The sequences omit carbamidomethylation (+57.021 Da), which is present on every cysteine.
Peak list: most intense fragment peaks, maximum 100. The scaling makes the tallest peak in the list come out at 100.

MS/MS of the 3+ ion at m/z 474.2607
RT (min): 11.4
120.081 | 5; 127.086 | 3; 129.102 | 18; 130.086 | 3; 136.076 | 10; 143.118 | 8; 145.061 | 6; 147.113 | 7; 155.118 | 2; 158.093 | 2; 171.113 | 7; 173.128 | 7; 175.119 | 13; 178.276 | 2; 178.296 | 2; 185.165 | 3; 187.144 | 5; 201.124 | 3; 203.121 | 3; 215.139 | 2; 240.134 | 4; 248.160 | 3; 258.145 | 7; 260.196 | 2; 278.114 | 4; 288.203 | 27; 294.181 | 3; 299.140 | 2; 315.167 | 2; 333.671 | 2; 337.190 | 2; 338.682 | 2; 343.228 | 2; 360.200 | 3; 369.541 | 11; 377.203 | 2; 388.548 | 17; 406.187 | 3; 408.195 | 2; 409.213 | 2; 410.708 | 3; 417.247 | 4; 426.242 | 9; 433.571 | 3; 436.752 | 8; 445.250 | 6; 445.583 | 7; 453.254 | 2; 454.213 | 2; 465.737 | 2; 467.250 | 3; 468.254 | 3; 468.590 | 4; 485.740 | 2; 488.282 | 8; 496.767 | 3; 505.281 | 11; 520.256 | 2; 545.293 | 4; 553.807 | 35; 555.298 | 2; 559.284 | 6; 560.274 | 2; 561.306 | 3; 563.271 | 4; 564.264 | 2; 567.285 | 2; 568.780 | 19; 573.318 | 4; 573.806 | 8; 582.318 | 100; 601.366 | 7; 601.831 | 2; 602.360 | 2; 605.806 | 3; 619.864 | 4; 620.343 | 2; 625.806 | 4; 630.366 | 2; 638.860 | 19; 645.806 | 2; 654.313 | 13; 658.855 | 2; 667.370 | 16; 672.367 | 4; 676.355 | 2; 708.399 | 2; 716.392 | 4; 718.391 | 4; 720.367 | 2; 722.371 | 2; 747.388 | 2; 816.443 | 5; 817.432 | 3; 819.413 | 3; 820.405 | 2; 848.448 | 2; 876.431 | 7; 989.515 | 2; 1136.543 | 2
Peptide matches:
#1 SGLGPHRDLAELR (confident)
Modifications: none; Elemental formula: C60H101N21O19; Calculated mass: 1419.7583 Da; Intensity explained: 59%; Bonds covered: 12 of 12; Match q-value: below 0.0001; Residues whose order the peaks leave open: none
Peak assignments: 143.118 -> GL-CO internal, 145.061 -> b(2)+, 158.093 -> y(1)-NH3+, 171.113 -> GL internal, 175.119 -> y(1)+, 240.134 -> b(3)-H2O+, 258.145 -> b(3)+, 288.203 -> y(2)+, 315.167 -> b(4)+, 388.548 -> y(10)+++, 410.708 -> b(8)++, 417.247 -> y(3)+, 426.242 -> y(11)+++, 436.752 -> y(7)++, 445.250 -> y(12)+++, 445.583 -> y(12)+++ 13C, 467.250 -> b(9)++, 468.254 -> p-H2O+++, 468.590 -> p-H2O+++ 13C, 488.282 -> y(4)+, 496.767 -> y(8)-NH3++, 505.281 -> y(8)++, 545.293 -> y(9)-NH3++, 553.807 -> y(9)++, 567.285 -> b(11)++, 573.318 -> y(10)-H2O++, 573.806 -> y(10)-NH3++, 582.318 -> y(10)++, 601.366 -> y(5)+, 638.860 -> y(11)++, 658.855 -> y(12)-NH3++, 667.370 -> y(12)++, 716.392 -> y(6)+, 820.405 -> b(8)+

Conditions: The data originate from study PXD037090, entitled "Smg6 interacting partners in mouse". Derived from Mus musculus. The study asks how the NMD endonuclease SMG6 acts in male germ cells and whether it links to the chromatoid body and the piRNA pathway. Testis lysates from adult mice were immunoprecipitated with anti-SMG6, anti-SMG7 or rabbit IgG control, and the bound proteins were identified by mass spectrometry. Experimental condition: material: chromatoid body from testis; genotype: Smg6 germ-cell conditional knockout (Ngn3-Cre); extract: DDX4 immunoprecipitation (chromatoid body isolation). The digestion used trypsin. How were the spectra acquired? On LTQ Orbitrap Elite, using HCD.